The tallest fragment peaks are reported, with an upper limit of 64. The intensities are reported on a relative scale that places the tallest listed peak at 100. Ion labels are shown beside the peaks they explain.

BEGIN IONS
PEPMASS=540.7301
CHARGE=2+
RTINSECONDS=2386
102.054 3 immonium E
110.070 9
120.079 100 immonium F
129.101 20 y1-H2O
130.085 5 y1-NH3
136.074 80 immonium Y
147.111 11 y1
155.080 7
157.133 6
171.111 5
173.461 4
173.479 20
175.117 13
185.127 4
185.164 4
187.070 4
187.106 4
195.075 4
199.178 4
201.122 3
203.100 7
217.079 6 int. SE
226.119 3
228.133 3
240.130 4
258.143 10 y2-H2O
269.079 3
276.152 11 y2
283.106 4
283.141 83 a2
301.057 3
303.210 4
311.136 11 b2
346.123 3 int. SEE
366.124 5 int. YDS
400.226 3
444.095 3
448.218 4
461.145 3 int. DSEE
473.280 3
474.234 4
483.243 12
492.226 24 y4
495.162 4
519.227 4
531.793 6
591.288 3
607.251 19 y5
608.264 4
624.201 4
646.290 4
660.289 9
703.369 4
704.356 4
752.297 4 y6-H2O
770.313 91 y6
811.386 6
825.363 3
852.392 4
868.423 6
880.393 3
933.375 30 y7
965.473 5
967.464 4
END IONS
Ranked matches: {"FYYDSEEK": "99%"}
Elemental formula: C50H65N9O18
Monoisotopic mass: 1079.4448 Da
Precursor mass error: +0.8 ppm
Bonds covered: 6 of 7
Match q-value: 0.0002
Protein: BPTI Kunitz domain-containing-like protein (ROHU_033651, A0A498L9S5)
Location: 108-115
Residues whose order the peaks leave open: S5-E6

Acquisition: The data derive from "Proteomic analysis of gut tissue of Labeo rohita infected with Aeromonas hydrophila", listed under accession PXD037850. The sample was sourced from Labeo rohita. Sample details: material: intestine tissue; treatment: vehicle (PBS injection); time: 48 hours post infection. The protease used was trypsin. Spectra were recorded on Orbitrap Fusion using HCD fragmentation.